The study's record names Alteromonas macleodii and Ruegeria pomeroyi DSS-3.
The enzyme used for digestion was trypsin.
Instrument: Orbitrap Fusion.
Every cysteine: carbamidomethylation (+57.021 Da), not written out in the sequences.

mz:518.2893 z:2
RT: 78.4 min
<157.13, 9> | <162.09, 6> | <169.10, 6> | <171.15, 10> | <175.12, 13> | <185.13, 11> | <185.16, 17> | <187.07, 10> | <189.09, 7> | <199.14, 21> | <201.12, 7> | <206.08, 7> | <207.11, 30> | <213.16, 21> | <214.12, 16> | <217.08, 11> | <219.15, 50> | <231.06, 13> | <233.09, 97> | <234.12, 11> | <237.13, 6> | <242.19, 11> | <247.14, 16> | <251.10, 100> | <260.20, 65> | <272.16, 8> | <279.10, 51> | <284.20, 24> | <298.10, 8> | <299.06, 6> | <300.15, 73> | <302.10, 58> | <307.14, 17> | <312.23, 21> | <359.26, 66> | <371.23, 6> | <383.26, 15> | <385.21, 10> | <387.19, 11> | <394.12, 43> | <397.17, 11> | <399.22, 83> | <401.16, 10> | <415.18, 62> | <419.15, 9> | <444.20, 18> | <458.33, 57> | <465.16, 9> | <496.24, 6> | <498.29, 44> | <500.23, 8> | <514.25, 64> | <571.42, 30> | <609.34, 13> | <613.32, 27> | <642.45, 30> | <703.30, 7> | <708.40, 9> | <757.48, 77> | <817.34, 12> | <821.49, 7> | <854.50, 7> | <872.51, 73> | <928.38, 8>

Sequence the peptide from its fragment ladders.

From precursor m/z 518.2893 and charge 2+, the neutral mass comes to 1034.564 Da.

y fragments, read from the C-terminus, starting with one water and one proton (19.018):
y2 260.20: +241.18 = possibly K + L/I (order not shown)
y3 359.26: +99.06 = V
y4 458.33: +99.07 = V
y5 571.42: +113.09 = L/I
y6 642.45: +71.03 = A
y7 757.48: +115.03 = D
y8 872.51: +115.03 = D
From the last y ion up to MH+: 163.06 = Y

Series: b; read from: N-terminus; start: a proton (1.007):
b2 279.10: +278.09 = possibly D + Y, or F + M, or M + M(+15.99) (order not shown)
b3 394.12: +115.02 = D
b4 465.16: +71.04 = A

That gives YDDALVV[gap 241.18]; these steps do not settle the rest. L is written for L/I.

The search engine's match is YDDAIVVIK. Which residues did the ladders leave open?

Gap 241.18 -> IK (241.179)
The peptide's calculated mass is 1034.565 Da.

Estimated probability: 0.99
Explained peaks: y2-H2O (242.19); a2 (251.10); y2 (260.20); b2 (279.10); int AIV (284.20); int DAI (300.15); int DDA (302.10); int IVV (312.23); y3 (359.26); int AIVV (383.26); b3 (394.12); int DAIV (399.22); int DDAI (415.18); y4 (458.33); b4 (465.16); y5 (571.42); y6 (642.45); y7 (757.48); y8-H2O (854.50); y8 (872.51)